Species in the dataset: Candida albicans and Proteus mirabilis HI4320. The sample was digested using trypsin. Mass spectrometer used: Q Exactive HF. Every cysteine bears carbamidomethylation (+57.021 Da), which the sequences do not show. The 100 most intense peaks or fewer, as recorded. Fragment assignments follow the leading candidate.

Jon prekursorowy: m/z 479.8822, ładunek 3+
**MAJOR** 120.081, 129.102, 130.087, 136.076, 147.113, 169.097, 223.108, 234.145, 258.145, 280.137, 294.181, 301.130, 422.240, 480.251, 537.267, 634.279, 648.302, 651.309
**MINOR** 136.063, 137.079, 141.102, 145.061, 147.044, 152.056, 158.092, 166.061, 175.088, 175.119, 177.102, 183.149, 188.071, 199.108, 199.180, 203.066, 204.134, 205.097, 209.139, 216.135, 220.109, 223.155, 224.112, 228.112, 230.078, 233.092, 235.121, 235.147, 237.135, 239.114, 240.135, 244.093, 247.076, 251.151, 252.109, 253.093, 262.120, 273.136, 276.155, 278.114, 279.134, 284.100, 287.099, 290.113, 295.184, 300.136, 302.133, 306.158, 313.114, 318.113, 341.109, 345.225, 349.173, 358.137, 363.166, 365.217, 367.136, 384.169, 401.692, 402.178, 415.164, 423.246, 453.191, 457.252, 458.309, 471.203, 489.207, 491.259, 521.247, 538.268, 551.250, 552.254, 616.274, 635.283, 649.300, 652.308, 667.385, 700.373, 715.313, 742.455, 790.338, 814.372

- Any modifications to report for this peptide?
  No, none.

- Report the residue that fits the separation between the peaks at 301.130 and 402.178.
  For a gap of 101.048, the match is threonine (T), with residue mass 101.048.

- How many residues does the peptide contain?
  13 residues long.

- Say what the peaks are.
  - y1-H2O, 129.102
- y1-NH3, 130.087
- imm. Y, 136.076
- imm. Y+i, 137.079
- y1, 147.113
- y3²⁺, 175.088
- y2-H2O, 216.135
- y2, 234.145
- y2+i, 235.147
- a2, 273.136
- int PAM, 300.136
- b2, 301.130
- int VSD, 302.133
- int AMD, 318.113
- y3, 349.173
- b3-H2O, 384.169
- b3, 402.178
- int DPAM, 415.164
- b4-H2O, 471.203
- b4, 489.207
- y5, 551.250
- y5+i, 552.254
- y6, 648.302
- y6+i, 649.300
- b7, 790.338

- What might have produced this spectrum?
  - YHTSVSDPAMDSK 0.99

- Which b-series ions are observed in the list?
  b2, b3, b4 and b7.

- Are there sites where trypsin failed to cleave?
  No.

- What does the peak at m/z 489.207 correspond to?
  That peak, m/z 489.207, is b4: the first 4 residues (YHTS), charge 1+.

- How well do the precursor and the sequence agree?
  The mass error is +0.4 ppm, as the calculated m/z is 479.8820.